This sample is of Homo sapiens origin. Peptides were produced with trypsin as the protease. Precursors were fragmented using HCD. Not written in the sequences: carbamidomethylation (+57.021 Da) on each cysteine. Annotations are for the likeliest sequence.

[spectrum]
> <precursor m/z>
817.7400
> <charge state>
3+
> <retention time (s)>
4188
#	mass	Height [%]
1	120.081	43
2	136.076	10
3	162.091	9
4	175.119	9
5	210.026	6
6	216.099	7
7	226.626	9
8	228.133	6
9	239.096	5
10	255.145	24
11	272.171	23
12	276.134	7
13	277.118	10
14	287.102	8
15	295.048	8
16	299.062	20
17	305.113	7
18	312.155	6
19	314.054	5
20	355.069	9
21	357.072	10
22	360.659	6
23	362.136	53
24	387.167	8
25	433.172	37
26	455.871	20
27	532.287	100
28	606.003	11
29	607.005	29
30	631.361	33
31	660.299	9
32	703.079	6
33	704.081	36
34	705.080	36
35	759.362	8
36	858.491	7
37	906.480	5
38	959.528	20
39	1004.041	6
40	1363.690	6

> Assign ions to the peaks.
| m/z | ion |
|---|---|
| 175.119 | y1+ +R |
| 272.171 | y2+ +P |
| 532.287 | y4+ +PY |
| 631.361 | y5+ +V |
| 858.491 | y7+ +NL |
| 959.528 | y8+ +T |
| 1363.690 | y11+ +EFQ |
| 305.113 | b2+ +[+42.0106]-FD |
| 362.136 | b3+ +G |
| 433.172 | b4+ +A |
| 660.299 | b6+ +LN |
| 759.362 | b7+ +V |
| 255.145 | y2-NH3+ |
| 287.102 | b2-H2O+ |
| 162.091 | a1+ |
| 277.118 | a2+ |
| 216.099 | internal-TN |
| 228.133 | internal-LN |
| 276.134 | internal-FQ |
| 120.081 | F immonium |
| 136.076 | Y immonium |

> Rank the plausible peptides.
1. [+42.0106]-FDGALNVDLTEFQTNLVPYPR (prob. 90%)

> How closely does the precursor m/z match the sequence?
That is an error of -5.6 ppm, since the calculated m/z is 817.7445.